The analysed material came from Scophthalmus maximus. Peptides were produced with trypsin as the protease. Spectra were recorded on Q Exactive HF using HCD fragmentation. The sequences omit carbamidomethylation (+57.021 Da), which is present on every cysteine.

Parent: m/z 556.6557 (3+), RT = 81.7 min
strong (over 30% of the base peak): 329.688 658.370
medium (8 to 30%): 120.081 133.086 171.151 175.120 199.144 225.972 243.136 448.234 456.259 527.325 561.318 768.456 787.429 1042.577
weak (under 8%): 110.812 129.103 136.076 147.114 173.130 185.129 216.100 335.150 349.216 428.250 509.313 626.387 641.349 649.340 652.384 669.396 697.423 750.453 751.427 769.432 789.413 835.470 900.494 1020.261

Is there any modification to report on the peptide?
No reportable modification.

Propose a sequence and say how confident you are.
* VVNTLVAALEPLLCR | 99%

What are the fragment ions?
171.151 -> a(2), 175.120 -> y(1), 185.129 -> internal AL, 199.144 -> b(2), 216.100 -> internal NT, 243.136 -> internal LE, 329.688 -> y(5)^2, 335.150 -> y(2), 428.250 -> internal VNTL, 448.234 -> y(3), 509.313 -> b(5)-H2O, 527.325 -> b(5), 561.318 -> y(4), 626.387 -> b(6), 641.349 -> y(5)-NH3, 658.370 -> y(5), 697.423 -> b(7), 750.453 -> b(8)-H2O, 751.427 -> b(8)-NH3, 768.456 -> b(8), 900.494 -> y(7), 1042.577 -> y(9)